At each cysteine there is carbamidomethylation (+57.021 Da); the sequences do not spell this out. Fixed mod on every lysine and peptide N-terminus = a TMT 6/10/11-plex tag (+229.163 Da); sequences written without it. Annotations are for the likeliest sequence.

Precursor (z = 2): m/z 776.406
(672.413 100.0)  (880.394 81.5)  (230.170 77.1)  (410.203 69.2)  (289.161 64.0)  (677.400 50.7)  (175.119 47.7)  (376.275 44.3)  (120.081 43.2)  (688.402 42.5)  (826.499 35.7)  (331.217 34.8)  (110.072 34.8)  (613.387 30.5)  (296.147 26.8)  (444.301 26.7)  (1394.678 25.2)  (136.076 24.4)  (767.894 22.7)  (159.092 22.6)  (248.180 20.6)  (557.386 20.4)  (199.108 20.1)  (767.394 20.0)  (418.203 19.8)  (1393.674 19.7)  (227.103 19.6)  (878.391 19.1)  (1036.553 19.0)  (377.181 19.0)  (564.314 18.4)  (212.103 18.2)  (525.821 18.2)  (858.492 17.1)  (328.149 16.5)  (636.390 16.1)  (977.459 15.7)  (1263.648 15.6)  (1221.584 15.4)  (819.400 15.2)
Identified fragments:
| m/z | ion |
|---|---|
| 120.081 | immonium F |
| 159.092 | immonium W |
| 175.119 | y1 |
| 230.170 | intact tag |
| 289.161 | y2 |
| 331.217 | b1 |
| 418.203 | y3 |
| 444.301 | b2 |
| 557.386 | b3 |
| 672.413 | b4 |
| 767.394 | p-H2O++ |
| 767.894 | p-NH3++ |
| 858.492 | b5 |
| 880.394 | y6 |
| 1221.584 | y9 |
| 1263.648 | b8 |
Top candidate: TLLDWFEENR
Certainty: very strong, 99%
Mods: only the fixed ones | Formula: C68[13C]4H107N16[15N]O21 | Matched intensity: 50% | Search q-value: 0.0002 | Source protein: Adenine DNA glycosylase (mutY, A0ABX6NHL4) | Location: 10-19 | Species: Oceanidesulfovibrio marinus | Precursor neutral mass: 1550.797 Da | Stretches of unproven order: F6-E7

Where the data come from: The analysed material came from Oceanidesulfovibrio marinus. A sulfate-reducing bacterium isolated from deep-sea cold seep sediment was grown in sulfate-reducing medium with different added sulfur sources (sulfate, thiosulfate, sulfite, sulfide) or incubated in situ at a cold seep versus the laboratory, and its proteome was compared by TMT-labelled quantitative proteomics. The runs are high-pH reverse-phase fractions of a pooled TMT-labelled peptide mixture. Sample details: run type: fraction series; strain: CS1; material: cells. Digestion: trypsin. Instrument: Q Exactive Plus; fragmentation: HCD.